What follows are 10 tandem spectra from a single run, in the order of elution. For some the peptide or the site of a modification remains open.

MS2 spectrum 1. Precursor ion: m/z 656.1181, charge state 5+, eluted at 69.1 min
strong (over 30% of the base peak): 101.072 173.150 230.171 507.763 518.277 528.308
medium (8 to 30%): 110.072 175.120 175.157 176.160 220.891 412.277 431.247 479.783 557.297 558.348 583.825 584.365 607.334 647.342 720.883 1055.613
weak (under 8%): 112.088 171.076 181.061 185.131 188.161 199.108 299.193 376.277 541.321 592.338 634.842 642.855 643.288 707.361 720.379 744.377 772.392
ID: (+229.16)-SNSPENRVPTQQS(+79.97)EDDQPPEEAK(+229.16)R
Assignment confidence: 60%
Other possibilities: (+229.16)-SNSPENRVPT(+79.97)QQSEDDQPPEEAK(+229.16)R (30%)
The fragments leave the site open.
What each peak is, assuming the first: 528.308 (y(7)++) | 230.171 (intact tag) | 507.763 (b(7)++) | 101.072 (immonium Q) | 518.277 (b(3)) | 583.825 (y(8)-NH3++) | 479.783 (y(6)++) | 431.247 (b(2)) | 558.348 (int EAK(+229.16)) | 175.120 (y(1)) | 557.297 (b(8)++) | 1055.613 (y(7)) | 647.342 (b(10)-H2O++) | 707.361 (y(10)++) | 592.338 (y(8)++) | 720.379 (b(11)++) | 112.088 (immonium R-NH3) | 744.377 (b(5)) | 199.108 (int PT)

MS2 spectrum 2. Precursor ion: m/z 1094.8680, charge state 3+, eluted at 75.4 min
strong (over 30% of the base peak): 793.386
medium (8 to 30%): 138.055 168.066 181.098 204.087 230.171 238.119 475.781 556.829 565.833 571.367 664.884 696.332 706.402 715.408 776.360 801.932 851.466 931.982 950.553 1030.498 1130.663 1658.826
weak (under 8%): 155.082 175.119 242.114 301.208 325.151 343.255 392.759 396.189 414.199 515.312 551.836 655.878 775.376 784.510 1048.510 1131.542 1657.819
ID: (+229.16)-AGK(+229.16)S(+79.97)GTSTPTTPGSTAIT(+79.97)PGTPPSYSSR
Assignment confidence: 45%
Other possibilities: (+229.16)-AGK(+229.16)S(+79.97)GTSTPTTPGSTAITPGT(+79.97)PPSYSSR (30%); anything else (25%)
The fragments leave the site open.
What each peak is, assuming the first: 793.386 (y(7)) | 1030.498 (y(10)-H2O) | 230.171 (intact tag) | 565.833 (b(8)-H3PO4++) | 715.408 (b(11)-H3PO4++) | 696.332 (y(6)) | 664.884 (b(10)-H3PO4++) | 1658.826 (y(17)-H3PO4 isotope) | 1130.663 (b(8)-H3PO4) | 776.360 (y(7)-NH3) | 775.376 (y(7)-H2O) | 242.114 (int PGS) | 392.759 (b(4)-H3PO4++) | 1048.510 (y(10)) | 414.199 (int PGSTA) | 1131.542 (y(11)-H3PO4) | 155.082 (int PG) | 175.119 (y(1)) | 1657.819 (y(17)-H3PO4) | 784.510 (b(4)-H3PO4) | 301.208 (b(1)) | 515.312 (b(7)-H3PO4++)

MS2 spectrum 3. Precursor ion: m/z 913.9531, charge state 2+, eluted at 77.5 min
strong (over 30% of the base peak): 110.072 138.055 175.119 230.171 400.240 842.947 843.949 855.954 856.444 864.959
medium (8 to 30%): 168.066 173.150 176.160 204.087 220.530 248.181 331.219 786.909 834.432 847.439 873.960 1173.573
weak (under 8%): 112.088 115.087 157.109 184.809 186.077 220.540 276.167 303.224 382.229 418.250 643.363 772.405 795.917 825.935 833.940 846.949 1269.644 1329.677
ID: (+229.16)-TSPQELSEEVS(+79.97)RR
Assignment confidence: 98%
Other possibilities: -
What each peak is: 175.119 (y(1)) | 230.171 (intact tag) | 864.959 (prec-H3PO4++) | 400.240 (b(2)-H2O) | 331.219 (b(1)) | 112.088 (immonium R-NH3) | 157.109 (y(1)-H2O) | 303.224 (a(1)) | 772.405 (b(5)) | 418.250 (b(2)) | 643.363 (b(4)) | 1329.677 (b(10))

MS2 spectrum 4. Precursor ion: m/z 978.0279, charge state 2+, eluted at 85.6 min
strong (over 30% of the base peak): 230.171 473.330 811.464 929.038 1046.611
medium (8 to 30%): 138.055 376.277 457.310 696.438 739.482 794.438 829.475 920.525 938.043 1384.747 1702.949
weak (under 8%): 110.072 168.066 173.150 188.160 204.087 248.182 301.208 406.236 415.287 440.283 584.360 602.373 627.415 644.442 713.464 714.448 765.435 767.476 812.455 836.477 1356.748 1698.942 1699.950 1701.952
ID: (+229.16)-ARIGS(+79.97)DPLAYEPK(+229.16)
Assignment confidence: 99%
Other possibilities: -
What each peak is: 811.464 (b(6)-H3PO4) | 473.330 (y(2)) | 929.038 (prec-H3PO4++) | 230.171 (intact tag) | 1046.611 (y(7)) | 376.277 (y(1)) | 457.310 (b(2)) | 696.438 (b(5)-H3PO4) | 1384.747 (b(11)-H3PO4) | 602.373 (y(3)) | 765.435 (y(4)) | 584.360 (y(3)-H2O) | 836.477 (y(5)) | 440.283 (b(2)-NH3) | 627.415 (b(4)) | 301.208 (b(1)) | 406.236 (b(6)-H3PO4++)

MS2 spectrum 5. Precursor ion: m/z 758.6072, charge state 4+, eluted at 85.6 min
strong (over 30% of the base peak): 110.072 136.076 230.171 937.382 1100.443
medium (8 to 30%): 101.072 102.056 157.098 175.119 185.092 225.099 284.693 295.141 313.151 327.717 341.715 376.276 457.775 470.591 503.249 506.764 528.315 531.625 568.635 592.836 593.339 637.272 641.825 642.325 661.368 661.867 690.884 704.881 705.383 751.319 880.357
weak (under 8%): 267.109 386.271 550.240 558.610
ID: (+229.16)-RIS(+79.97)NPYLEHSPSQIYGENSSC(+57.02)AGR
Assignment confidence: 99%
Other possibilities: -
What each peak is: 110.072 (immonium H) | 136.076 (immonium Y) | 937.382 (y(9)) | 230.171 (intact tag) | 1100.443 (y(10)) | 341.715 (b(4)-H3PO4++) | 101.072 (immonium Q) | 175.119 (y(1)) | 593.339 (b(8)-H3PO4++ isotope) | 592.836 (b(8)-H3PO4++) | 313.151 (int PSQ) | 751.319 (y(7)) | 102.056 (immonium E) | 637.272 (y(6)) | 661.867 (b(9)-H3PO4++ isotope) | 284.693 (b(3)-H3PO4++) | 185.092 (int SP) | 661.368 (b(9)-H3PO4++) | 705.383 (b(10)-H3PO4++ isotope) | 157.098 (int SP-CO) | 503.249 (int PYLE) | 295.141 (int PSQ-H2O) | 704.881 (b(10)-H3PO4++) | 880.357 (y(8)) | 641.825 (b(8)++) | 528.315 (b(7)-H3PO4++) | 225.099 (int HS) | 550.240 (y(5)) | 386.271 (b(1)) | 267.109 (y(5)-NH3++)

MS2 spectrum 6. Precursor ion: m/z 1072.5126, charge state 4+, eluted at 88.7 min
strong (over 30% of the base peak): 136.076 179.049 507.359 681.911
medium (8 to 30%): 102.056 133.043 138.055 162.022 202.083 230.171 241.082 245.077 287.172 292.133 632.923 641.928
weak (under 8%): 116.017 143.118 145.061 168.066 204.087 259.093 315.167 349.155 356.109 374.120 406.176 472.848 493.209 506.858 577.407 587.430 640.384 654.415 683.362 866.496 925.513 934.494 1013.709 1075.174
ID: (+229.16)-K(+229.16)K(+229.16)S(+79.97)PAT(+79.97)PQAK(+229.16)PDGAAGM(+15.99)AAEEEEDEYSGGLC(+57.02)
Assignment confidence: 70%
Other possibilities: (+229.16)-K(+229.16)K(+229.16)S(+79.97)PATPQAK(+229.16)PDGAAGM(+15.99)AAEEEEDEY(+79.97)SGGLC(+57.02) (15%); anything else (15%)
The fragments leave the site open.
What each peak is, assuming the first: 179.049 (y(1)) | 507.359 (b(3)-H3PO4++) | 136.076 (immonium Y) | 681.911 (b(6)-H3PO4++) | 230.171 (intact tag) | 292.133 (y(2)) | 133.043 (immonium C(cam)) | 202.083 (int SGG) | 102.056 (immonium E) | 241.082 (int EE-H2O) | 245.077 (int ED) | 1013.709 (b(3)-H3PO4) | 315.167 (int SGGL) | 259.093 (int EE) | 866.496 (int PQAK(+229.16)PD) | 472.848 (b(2)++) | 587.430 (b(1)) | 356.109 (int EED-H2O) | 654.415 (int PQAK(+229.16)) | 493.209 (y(5)) | 406.176 (y(4)) | 145.061 (int SG) | 349.155 (y(3)) | 374.120 (int EED)

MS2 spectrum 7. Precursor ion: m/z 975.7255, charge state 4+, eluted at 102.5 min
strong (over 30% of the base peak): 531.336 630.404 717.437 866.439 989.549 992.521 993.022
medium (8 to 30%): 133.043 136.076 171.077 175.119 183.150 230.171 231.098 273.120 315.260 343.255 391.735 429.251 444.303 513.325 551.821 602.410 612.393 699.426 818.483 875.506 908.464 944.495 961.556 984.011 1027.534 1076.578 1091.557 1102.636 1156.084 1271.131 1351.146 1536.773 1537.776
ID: (+229.16)-ITSVSTGNLC(+57.02)TEEQS(+79.97)PPPRPEAYPIPTQTYTR
Assignment confidence: 80%
Other possibilities: (+229.16)-ITSVSTGNLC(+57.02)T(+79.97)EEQSPPPRPEAYPIPTQTYTR (10%)
The fragments leave the site open.
What each peak is, assuming the first: 993.022 (y(17)++ isotope) | 992.521 (y(17)++) | 866.439 (y(7)) | 989.549 (b(8)) | 630.404 (b(4)) | 531.336 (b(3)) | 717.437 (b(5)) | 1076.578 (y(9)) | 230.171 (intact tag) | 875.506 (b(7)) | 343.255 (b(1)) | 175.119 (y(1)) | 444.303 (b(2)) | 136.076 (immonium Y) | 1102.636 (b(9)) | 133.043 (immonium C(cam)) | 818.483 (b(6)) | 602.410 (a(4)) | 1537.776 (y(13) isotope) | 699.426 (b(5)-H2O) | 513.325 (b(3)-H2O) | 1536.773 (y(13)) | 273.120 (int TGN) | 961.556 (a(8)) | 612.393 (b(4)-H2O) | 315.260 (a(1)) | 984.011 (y(17)-NH3++) | 231.098 (int TE)

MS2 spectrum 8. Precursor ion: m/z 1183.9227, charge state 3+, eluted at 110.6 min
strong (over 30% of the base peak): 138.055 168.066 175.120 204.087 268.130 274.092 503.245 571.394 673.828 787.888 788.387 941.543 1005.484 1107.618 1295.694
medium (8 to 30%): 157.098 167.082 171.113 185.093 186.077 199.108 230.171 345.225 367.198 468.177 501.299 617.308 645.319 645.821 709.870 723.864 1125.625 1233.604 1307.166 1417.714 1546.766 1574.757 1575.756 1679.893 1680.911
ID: (+229.16)-RDTSSNDINGGVEPTPSTVSTPS(+79.97)PSADLLGLR
Assignment confidence: 55%
Other possibilities: (+229.16)-RDTSSNDINGGVEPTPSTVST(+79.97)PSPSADLLGLR (25%); (+229.16)-RDTSSNDINGGVEPTPSTVS(+79.97)TPSPSADLLGLR (10%); anything else (10%)
The fragments leave the site open.
What each peak is, assuming the first: 503.245 (b(7)++) | 1107.618 (y(11)-H3PO4) | 571.394 (y(5)) | 1005.484 (b(7)) | 941.543 (y(9)) | 673.828 (b(11)++) | 788.387 (y(15)-H2O++) | 787.888 (b(13)++) | 175.120 (y(1)) | 1295.694 (y(13)-H3PO4) | 1575.756 (b(13) isotope) | 199.108 (int PT) | 167.082 (int PS-H2O) | 1680.911 (y(17)-H3PO4 isotope) | 1546.766 (a(13)) | 171.113 (int LG) | 1574.757 (b(13)) | 230.171 (intact tag) | 185.093 (int PS) | 345.225 (y(3)) | 645.821 (b(10)++ isotope) | 1679.893 (y(17)-H3PO4) | 645.319 (b(10)++) | 157.098 (int GV) | 501.299 (b(2))

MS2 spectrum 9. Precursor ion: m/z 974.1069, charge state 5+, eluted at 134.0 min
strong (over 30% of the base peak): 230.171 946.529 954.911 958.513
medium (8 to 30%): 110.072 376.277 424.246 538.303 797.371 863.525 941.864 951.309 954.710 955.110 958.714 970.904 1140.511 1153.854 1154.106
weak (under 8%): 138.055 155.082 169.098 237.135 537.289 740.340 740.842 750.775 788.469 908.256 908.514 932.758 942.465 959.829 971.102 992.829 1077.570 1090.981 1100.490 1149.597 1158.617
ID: (+229.16)-GSYMEVEDNRS(+79.97)QVETEDLILK(+229.16)PGVVHVIDIDRGEEK(+229.16)
Assignment confidence: 75%
Other possibilities: (+229.16)-GSYMEVEDNRSQVET(+79.97)EDLILK(+229.16)PGVVHVIDIDRGEEK(+229.16) (15%)
The fragments leave the site open.
What each peak is, assuming the first: 230.171 (intact tag) | 946.529 (y(15)++) | 538.303 (y(7)++) | 1140.511 (b(8)) | 424.246 (y(5)++) | 797.371 (b(5)) | 110.072 (immonium H) | 863.525 (y(19)+++) | 376.277 (y(1)) | 1090.981 (b(17)-H3PO4++) | 740.842 (b(11)-H3PO4++ isotope) | 537.289 (b(3)) | 740.340 (b(11)-H3PO4++)

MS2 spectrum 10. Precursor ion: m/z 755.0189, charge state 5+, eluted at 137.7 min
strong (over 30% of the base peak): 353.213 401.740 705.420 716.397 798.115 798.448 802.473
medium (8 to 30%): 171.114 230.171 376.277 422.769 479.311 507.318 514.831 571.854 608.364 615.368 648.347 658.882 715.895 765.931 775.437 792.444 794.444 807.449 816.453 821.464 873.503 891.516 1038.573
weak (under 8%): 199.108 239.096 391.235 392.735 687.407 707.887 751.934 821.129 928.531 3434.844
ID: (+229.16)-K(+229.16)QELANSSDVTLPDRPLS(+79.97)PPLTAPPTMK(+229.16)
Assignment confidence: 75%
Other possibilities: (+229.16)-K(+229.16)QELANSSDVTLPDRPLSPPLT(+79.97)APPTMK(+229.16) (15%); (+229.16)-K(+229.16)QELANSSDVT(+79.97)LPDRPLSPPLTAPPTMK(+229.16) (5%)
The fragments leave the site open.
What each peak is, assuming the first: 716.397 (b(9)++) | 401.740 (y(5)++) | 705.420 (y(4)) | 353.213 (y(4)++) | 802.473 (y(5)) | 608.364 (y(3)) | 816.453 (b(11)++) | 507.318 (y(2)) | 422.769 (b(3)++) | 376.277 (y(1)) | 571.854 (b(6)++) | 765.931 (b(10)++) | 807.449 (b(11)-H2O++) | 230.171 (intact tag) | 479.311 (b(4)++) | 514.831 (b(5)++) | 615.368 (b(7)++) | 658.882 (b(8)++) | 873.503 (y(6)) | 171.114 (int PT-CO) | 392.735 (y(5)-H2O++) | 707.887 (b(9)-NH3++) | 687.407 (y(4)-H2O) | 199.108 (int PT)

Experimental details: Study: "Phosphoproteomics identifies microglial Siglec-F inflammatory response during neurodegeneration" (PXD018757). Derived from Mus musculus. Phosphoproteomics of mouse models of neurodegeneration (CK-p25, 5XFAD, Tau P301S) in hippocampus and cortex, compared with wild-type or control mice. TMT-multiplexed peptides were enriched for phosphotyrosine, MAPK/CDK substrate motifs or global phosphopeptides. Conditions of this sample: method: TMT labelled, phosphopeptide enrichment, LC-MS/MS. Digested with trypsin. MS2 fragmentation method: HCD.